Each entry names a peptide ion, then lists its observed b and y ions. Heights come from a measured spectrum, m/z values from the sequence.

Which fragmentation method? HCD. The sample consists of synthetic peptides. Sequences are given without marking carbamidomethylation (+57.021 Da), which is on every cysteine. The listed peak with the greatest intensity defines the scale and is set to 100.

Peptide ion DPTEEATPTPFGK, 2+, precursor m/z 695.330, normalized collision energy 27
147.113 3 y1+
204.134 15 y2+
213.087 25 b2+
314.135 35 b3+
323.682 1 y6++
351.203 4 y3+
374.205 1 y7++
443.177 29 b4+
448.255 68 y4+
549.303 6 y5+
572.220 39 b5+
589.290 5 y11++
637.817 25 y12++
643.257 38 b6+
646.356 100 y6+
744.305 38 b7+
747.404 63 y7+
818.441 67 y8+
942.405 9 b9+
947.483 83 y9+
1076.526 47 y10+
1177.573 29 y11+
1186.526 4 b11+
1243.548 1 b12+

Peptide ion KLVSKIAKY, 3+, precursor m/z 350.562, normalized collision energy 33
182.081 59 y1+
242.186 11 b2+
247.652 4 y4++
310.176 100 y2+
311.700 3 y5++
341.255 15 b3+
355.216 13 y6++
381.213 96 y3+
404.750 7 y7++
428.287 42 b4+
461.292 3 y8++
494.297 41 y4+
556.382 10 b5+
622.392 13 y5+
709.424 43 y6+
740.503 3 b7+
808.493 11 y7+

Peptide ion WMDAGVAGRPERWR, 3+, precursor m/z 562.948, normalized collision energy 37
175.119 100 y1+
259.153 8 y3++
361.198 36 y2+
563.815 35 y9++
592.326 32 y10++
627.844 97 y11++
685.358 96 y12++
743.395 25 y5+
750.878 60 y13++

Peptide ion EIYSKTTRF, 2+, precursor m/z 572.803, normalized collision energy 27
166.086 2 y1+
243.134 30 b2+
322.187 2 y2+
326.692 4 y5++
370.208 9 y6++
406.197 6 b3+
423.235 8 y3+
451.740 100 y7++
490.264 25 b8++
493.229 3 b4+
508.282 21 y8++
524.283 39 y4+
621.324 1 b5+
652.378 22 y5+
722.372 2 b6+
739.410 45 y6+
902.473 53 y7+
1015.557 1 y8+

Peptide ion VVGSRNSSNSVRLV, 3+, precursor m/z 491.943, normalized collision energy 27
118.086 1 y1+
199.144 8 b2+
231.170 1 y2+
256.166 1 b3+
287.190 1 y5++
344.211 1 y6++
387.271 1 y3+
451.228 1 b9++
486.340 1 y4+
494.744 1 b10++
566.315 1 y10++
573.372 2 y5+
609.831 2 y11++
613.342 1 b6+
622.329 1 b12++
638.342 100 y12++
678.871 1 b13++
687.415 2 y6+
687.876 21 y13++
700.374 1 b7+
774.447 1 y7+
787.406 1 b8+
901.449 1 b9+
975.522 1 y9+

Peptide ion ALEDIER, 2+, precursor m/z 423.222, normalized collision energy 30
175.119 15 y1+
185.128 23 b2+
266.640 1 y4++
304.162 8 y2+
314.171 1 b3+
331.161 1 y5++
387.703 2 y6++
417.246 27 y3+
429.198 1 b4+
532.273 36 y4+
661.315 100 y5+
774.399 6 y6+

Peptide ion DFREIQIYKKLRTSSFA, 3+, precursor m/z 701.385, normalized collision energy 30
237.123 27 y2+
324.155 4 y3+
395.198 35 b6++
419.204 6 b3+
451.740 8 b7++
455.261 17 y8++
519.309 31 y9++
600.840 32 y10++
657.382 34 y11++
668.336 21 y6+
717.909 14 b11++
777.954 9 y13++
781.420 84 y7+
789.389 71 b6+
795.959 11 b12++
842.475 13 y14++
902.473 70 b7+
909.515 100 y8+
933.515 18 b15++
1007.049 11 b16++
1037.610 59 y9+
1065.536 50 b8+
1193.631 18 b9+
1200.674 26 y10+
1313.758 6 y11+